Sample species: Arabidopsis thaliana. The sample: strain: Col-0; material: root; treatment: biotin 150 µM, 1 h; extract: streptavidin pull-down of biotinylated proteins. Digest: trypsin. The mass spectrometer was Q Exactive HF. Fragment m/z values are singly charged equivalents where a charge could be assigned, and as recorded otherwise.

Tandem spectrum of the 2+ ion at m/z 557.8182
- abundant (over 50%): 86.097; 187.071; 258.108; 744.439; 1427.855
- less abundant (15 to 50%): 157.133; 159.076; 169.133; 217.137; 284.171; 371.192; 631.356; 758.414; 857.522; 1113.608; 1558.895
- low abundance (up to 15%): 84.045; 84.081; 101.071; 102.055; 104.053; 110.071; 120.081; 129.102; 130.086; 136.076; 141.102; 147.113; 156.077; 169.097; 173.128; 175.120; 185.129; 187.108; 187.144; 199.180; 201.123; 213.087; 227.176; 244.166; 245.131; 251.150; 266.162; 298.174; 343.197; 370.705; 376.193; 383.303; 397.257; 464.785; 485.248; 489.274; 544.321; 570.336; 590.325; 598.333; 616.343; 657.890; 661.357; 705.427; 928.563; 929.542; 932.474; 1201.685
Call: DAAIISFLHK
Estimated probability: 99%
Modifications: none
Matched intensity: 62%
Measured neutral mass: 1113.622 Da
Peak annotations: 84.081 (imm(K-NH3)); 86.097 (imm(L/I)); 110.071 (imm(H)); 120.081 (imm(F)); 129.102 (y1-H2O); 130.086 (y1-NH3); 147.113 (y1); 157.133 (int. AI-CO); 159.076 (a2); 173.128 (int. IS-CO); 185.129 (int. AI); 187.071 (b2); 199.180 (int. II-CO); 201.123 (int. IS); 227.176 (int. II); 251.150 (int. LH); 258.108 (b3); 266.162 (y2-H2O); 284.171 (y2); 343.197 (a4); 371.192 (b4); 397.257 (y3); 464.785 (y8++); 485.248 (int. SFLH); 544.321 (y4); 631.356 (y5); 744.439 (y6); 857.522 (y7); 928.563 (y8)